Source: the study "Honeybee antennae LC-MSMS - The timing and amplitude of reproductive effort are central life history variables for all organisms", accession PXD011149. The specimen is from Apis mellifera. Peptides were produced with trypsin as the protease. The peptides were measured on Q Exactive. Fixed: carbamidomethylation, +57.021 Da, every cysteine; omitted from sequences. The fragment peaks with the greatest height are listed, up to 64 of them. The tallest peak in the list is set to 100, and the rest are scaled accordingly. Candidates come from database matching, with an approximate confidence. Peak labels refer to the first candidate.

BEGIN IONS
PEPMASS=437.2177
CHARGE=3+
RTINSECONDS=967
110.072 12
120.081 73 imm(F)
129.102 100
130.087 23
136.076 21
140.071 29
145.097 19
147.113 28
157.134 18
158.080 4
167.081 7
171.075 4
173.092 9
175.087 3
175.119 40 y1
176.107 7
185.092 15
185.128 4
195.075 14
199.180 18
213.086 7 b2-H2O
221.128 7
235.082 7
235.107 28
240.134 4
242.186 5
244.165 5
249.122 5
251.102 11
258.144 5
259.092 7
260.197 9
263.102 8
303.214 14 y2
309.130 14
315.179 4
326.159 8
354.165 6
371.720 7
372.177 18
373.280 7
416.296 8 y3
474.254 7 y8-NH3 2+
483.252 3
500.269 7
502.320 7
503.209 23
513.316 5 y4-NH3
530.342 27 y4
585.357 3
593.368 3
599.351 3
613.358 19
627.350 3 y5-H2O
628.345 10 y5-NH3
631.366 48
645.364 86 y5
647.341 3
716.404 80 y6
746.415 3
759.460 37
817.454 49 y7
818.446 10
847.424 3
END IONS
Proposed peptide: ETDFTADNIKR [confident, 99%]
Modified residues: none | Molecular formula: C55H88N16O21 | Monoisotopic mass: 1308.6310 Da | Mass error: +0.2 ppm | From protein: Endoplasmic reticulum resident protein 29 (724341, A0A7M7LSQ8) | Species: Apis mellifera